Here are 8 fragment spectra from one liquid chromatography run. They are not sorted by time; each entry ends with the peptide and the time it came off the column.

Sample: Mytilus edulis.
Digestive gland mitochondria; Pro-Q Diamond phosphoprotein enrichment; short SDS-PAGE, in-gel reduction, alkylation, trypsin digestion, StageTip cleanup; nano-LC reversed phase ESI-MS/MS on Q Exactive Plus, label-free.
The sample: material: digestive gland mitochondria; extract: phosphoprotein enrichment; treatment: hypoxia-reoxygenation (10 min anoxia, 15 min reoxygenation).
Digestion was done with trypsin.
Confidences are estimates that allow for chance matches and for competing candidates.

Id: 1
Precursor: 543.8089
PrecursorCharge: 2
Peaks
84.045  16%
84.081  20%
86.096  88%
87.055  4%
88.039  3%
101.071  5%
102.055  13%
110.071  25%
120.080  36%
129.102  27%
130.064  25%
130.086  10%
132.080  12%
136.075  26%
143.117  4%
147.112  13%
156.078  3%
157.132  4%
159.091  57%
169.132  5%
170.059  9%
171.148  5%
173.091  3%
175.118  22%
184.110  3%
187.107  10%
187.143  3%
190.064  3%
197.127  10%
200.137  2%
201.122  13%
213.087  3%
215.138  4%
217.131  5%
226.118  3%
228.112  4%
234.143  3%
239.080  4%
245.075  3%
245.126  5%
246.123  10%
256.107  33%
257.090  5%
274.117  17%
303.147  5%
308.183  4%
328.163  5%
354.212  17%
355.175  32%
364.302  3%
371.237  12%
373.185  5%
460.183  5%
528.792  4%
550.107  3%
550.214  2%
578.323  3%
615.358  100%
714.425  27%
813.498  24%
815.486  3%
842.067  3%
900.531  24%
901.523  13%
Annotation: y1 +R 175.118; y3 +PV 371.237; y5 +PF 615.358; y5^2 308.183; y6 +V 714.425; y7 +V 813.498; y8 +S 900.531; b2 +WS 274.117; b3 +V 373.185; y3-NH3 354.212; b2-H2O 256.107; b3-H2O 355.175; a2 246.123; VP-CO internal 169.132; SV internal 187.107; VP internal 197.127; PF-CO internal 217.131; PF internal 245.126; immonium F 120.080; immonium W 159.091
Candidate peptides:
1. WSVVPFPVR	almost certain
RT (min): 103.4

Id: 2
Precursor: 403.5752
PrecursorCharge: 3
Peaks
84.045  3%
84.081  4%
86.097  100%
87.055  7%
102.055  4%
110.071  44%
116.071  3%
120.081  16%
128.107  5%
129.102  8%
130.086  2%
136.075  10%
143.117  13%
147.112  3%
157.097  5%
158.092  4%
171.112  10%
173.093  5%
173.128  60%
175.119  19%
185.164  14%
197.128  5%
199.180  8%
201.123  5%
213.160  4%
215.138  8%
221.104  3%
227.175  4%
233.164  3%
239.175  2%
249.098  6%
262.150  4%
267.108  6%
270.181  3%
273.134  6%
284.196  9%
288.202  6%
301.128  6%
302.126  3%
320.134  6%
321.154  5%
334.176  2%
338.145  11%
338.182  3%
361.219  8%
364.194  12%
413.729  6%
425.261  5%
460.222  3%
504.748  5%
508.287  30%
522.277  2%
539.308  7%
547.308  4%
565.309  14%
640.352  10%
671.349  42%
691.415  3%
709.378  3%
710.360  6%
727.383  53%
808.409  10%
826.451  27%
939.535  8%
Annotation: y1 +R 175.119; y2 +L 288.202; y3 +H 425.261; y4 +N 539.308; y5 +T 640.352; y6 +S 727.383; y6^2 364.194; y7 +V 826.451; y7^2 413.729; y8 +L 939.535; b2 +VG 157.097; b3 +L 270.181; y1-NH3 158.092; y4-NH3 522.277; y6-H2O 709.378; y6-NH3 710.360; a2 129.102; GL-CO internal 143.117; GL internal 171.112; LV-CO internal 185.164; LL-CO internal 199.180; LV internal 213.160; LL internal 227.175; GLL internal 284.196; immonium L/I 86.097; immonium N 87.055; immonium H 110.071
Candidate peptides:
1. VGLLVSTNHLR	almost certain
RT (min): 53.9

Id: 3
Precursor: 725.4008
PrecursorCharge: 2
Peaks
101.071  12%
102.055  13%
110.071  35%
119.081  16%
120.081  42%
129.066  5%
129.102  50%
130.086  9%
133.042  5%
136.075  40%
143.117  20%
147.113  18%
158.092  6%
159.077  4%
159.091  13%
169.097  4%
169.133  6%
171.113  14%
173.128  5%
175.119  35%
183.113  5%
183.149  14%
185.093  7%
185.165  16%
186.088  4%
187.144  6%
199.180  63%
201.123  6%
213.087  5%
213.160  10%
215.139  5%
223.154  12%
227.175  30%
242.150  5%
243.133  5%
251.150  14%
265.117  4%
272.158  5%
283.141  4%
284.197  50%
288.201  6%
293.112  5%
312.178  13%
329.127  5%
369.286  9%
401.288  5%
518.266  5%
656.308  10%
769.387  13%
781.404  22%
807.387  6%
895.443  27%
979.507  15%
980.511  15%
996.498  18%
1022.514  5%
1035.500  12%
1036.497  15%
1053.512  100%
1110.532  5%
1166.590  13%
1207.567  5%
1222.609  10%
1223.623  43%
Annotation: y1 +R 175.119; y2 +I 288.201; y3 +L 401.288; y6 +GC[+57.0215]Y 781.404; y7 +N 895.443; y8 +T 996.498; y9 +G 1053.512; y10 +I 1166.590; y11 +G 1223.623; b2 +LL 227.175; b3 +G 284.197; y1-NH3 158.092; y9-H2O 1035.500; y9-NH3 1036.497; a2 199.180; LG-CO internal 143.117; GT internal 159.077; LG internal 171.113; IGT internal 272.158; immonium C(cam) 133.042; immonium Y 136.075
Candidate peptides:
1. LLGIGTNGC[+57.0215]YLIR	almost certain
RT (min): 99.8

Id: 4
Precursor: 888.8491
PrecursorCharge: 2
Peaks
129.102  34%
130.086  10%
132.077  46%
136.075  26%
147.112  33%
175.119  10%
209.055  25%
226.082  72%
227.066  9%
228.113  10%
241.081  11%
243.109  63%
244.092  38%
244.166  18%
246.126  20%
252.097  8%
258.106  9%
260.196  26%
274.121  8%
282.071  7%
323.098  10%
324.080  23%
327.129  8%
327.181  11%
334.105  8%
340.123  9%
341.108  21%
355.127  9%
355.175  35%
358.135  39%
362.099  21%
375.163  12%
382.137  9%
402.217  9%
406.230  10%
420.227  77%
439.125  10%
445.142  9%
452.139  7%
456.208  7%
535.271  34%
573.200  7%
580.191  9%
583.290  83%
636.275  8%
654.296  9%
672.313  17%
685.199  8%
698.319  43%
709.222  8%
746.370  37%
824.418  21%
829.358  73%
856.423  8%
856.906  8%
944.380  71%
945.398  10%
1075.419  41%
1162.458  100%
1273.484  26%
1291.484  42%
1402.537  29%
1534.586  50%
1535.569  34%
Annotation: y1 +K 147.112; y2 +I 260.196; y3 +C[+57.0215] 420.227; y4 +Y 583.290; y5 +D 698.319; y6 +M 829.358; y7 +D 944.380; y8 +M 1075.419; y9 +S 1162.458; y10 +E 1291.484; y12 +DQ 1534.586; b2 +NQ 243.109; b3 +D 358.135; y1-H2O 129.102; y1-NH3 130.086; y3-H2O 402.217; y10-H2O 1273.484; y11-NH3 1402.537; b2-NH3 226.082; b3-H2O 340.123; b3-NH3 341.108; QD internal 244.092; C[+57.0215]I-CO internal 246.126; QE internal 258.106; C[+57.0215]I internal 274.121; SMD internal 334.105; DMD internal 362.099; DYC[+57.0215] internal 439.125; immonium Y 136.075
Candidate peptides:
1. NQDQESMDMDYC[+57.0215]IK	almost certain
RT (min): 76.0

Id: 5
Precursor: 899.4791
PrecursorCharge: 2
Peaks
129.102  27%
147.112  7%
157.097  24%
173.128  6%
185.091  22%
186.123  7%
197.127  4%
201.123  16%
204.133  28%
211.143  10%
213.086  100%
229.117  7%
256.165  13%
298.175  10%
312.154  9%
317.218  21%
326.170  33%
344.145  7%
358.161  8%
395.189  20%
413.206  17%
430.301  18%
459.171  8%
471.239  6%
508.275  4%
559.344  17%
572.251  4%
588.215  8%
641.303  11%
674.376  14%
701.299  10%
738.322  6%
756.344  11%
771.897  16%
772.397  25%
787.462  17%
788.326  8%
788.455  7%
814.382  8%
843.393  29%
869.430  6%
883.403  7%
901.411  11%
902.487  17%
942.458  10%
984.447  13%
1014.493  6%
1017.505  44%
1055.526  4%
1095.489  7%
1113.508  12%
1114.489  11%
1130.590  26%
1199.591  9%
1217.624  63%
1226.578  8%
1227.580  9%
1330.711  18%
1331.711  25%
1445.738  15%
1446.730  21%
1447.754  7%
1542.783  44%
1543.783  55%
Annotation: y1 +K 147.112; y2 +G 204.133; y3 +L 317.218; y4 +L 430.301; y5 +E 559.344; y6 +D 674.376; y7 +L 787.462; y8 +D 902.487; y9 +D 1017.505; y10 +L 1130.590; y11 +S 1217.624; y12 +I 1330.711; y13 +D 1445.738; y14 +P 1542.783; y14^2 771.897; b2 +GV 157.097; b3 +V 256.165; y2-H2O 186.123; a2 129.102; IS-CO internal 173.128; PD-CO internal 185.091; VP internal 197.127; IS internal 201.123; PD internal 213.086; DI internal 229.117; VPD internal 312.154; PDI internal 326.170; LDD internal 344.145; LDE internal 358.161; PDIS internal 413.206; DDLD internal 459.171; y14^2+i 772.397; y12+i 1331.711; y13+i 1446.730; y14+i 1543.783
Candidate peptides:
1. GVVPDISLDDLDELLGK	almost certain
RT (min): 149.3

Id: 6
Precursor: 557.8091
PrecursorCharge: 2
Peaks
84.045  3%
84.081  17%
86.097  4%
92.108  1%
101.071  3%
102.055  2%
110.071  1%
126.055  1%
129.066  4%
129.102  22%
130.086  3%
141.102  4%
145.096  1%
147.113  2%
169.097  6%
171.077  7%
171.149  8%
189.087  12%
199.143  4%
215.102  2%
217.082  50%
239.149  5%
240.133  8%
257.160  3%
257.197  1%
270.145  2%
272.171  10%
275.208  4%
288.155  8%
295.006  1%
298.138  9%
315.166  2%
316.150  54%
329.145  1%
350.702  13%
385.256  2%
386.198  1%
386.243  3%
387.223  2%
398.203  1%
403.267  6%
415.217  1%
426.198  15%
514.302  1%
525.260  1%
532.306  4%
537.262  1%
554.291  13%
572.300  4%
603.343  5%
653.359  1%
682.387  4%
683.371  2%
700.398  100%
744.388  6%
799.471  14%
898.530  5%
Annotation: y1 +K 147.113; y2 +K 275.208; y3 +Q 403.267; y4 +E 532.306; y5 +A 603.343; y6 +P 700.398; y6^2 350.702; y7 +V 799.471; y8 +V 898.530; b2 +TD 217.082; b3 +V 316.150; b4 +V 415.217; y1-H2O 129.102; y1-NH3 130.086; y2-H2O 257.197; y3-H2O 385.256; y3-NH3 386.243; y4-H2O 514.302; y6-H2O 682.387; y6-NH3 683.371; b3-H2O 298.138; a2 189.087; a3 288.155; a4 387.223; PA-CO internal 141.102; PA internal 169.097; VV-CO internal 171.149; VV internal 199.143; DV internal 215.102; QK internal 257.160; AEQ internal 329.145; PAEQ internal 426.198; PAEQK internal 554.291; immonium E-H2O 84.045; immonium K-NH3 84.081; immonium Q 101.071; immonium E 102.055
Candidate peptides:
1. TDVVPAEQKK	almost certain
RT (min): 15.7

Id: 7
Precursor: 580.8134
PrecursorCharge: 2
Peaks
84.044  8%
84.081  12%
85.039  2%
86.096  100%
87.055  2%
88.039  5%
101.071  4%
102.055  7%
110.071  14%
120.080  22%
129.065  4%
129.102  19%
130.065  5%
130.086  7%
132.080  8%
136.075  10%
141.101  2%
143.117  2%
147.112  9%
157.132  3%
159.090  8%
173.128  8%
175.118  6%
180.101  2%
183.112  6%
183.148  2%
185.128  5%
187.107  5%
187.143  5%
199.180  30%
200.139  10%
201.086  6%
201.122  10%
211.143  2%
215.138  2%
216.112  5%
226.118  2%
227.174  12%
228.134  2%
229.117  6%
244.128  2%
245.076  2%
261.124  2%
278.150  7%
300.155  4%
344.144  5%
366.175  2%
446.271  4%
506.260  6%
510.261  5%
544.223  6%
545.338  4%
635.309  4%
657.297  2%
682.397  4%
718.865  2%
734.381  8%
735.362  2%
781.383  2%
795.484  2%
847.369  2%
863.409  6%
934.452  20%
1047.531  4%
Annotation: y1 +K 147.112; y2 +M 278.150; y4 +DI 506.260; y5 +E 635.309; y6 +V 734.381; y7 +E 863.409; y8 +A 934.452; y9 +L 1047.531; b2 +LL 227.174; y1-H2O 129.102; y1-NH3 130.086; y2-NH3 261.124; a2 199.180; LA-CO internal 157.132; LA internal 185.128; AE internal 201.086; EV-CO internal 201.122; EV internal 229.117; ED internal 245.076; AEV internal 300.155; VED internal 344.144; immonium E-H2O 84.044; immonium K-NH3 84.081; immonium L/I 86.096; immonium D 88.039; immonium E 102.055
Candidate peptides:
1. LLAEVEDIMK	almost certain
RT (min): 104.4

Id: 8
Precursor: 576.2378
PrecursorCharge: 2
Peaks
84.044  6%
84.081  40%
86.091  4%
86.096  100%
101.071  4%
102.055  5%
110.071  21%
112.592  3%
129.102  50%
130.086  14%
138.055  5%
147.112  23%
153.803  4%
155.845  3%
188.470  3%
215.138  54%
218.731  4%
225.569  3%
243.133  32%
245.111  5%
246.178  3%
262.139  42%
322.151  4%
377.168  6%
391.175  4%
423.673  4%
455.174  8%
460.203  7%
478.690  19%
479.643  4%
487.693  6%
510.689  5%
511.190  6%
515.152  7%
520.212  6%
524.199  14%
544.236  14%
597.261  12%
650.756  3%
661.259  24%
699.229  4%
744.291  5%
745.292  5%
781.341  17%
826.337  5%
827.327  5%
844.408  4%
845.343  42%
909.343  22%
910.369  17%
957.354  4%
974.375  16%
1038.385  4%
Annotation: y1 +K 147.112; y2 +D 262.139; y3 +D 377.168; y4 +M[+15.9949] 524.199; y5 +H 661.259; y7 +TM[+15.9949] 909.343; y7^2 455.174; y8 +E 1038.385; b2 +IE 243.133; y1-H2O 129.102; y1-NH3 130.086; y2-NH3 245.111; y4-CH4SO 460.203; y5-CH4SO 597.261; y6-CH4SO 744.291; y7-CH4SO 845.343; y8-H2O^2 510.689; b7-CH4SO 826.337; a2 215.138; precursor-CH4SO^2 544.236; HM[+15.9949]DD internal 515.152; immonium E-H2O 84.044; immonium K-NH3 84.081; immonium L/I 86.096; immonium E 102.055; immonium H 110.071; y8-H2O^2+i 511.190
Candidate peptides:
1. IETM[+15.9949]HM[+15.9949]DDK	almost certain
RT (min): 11.3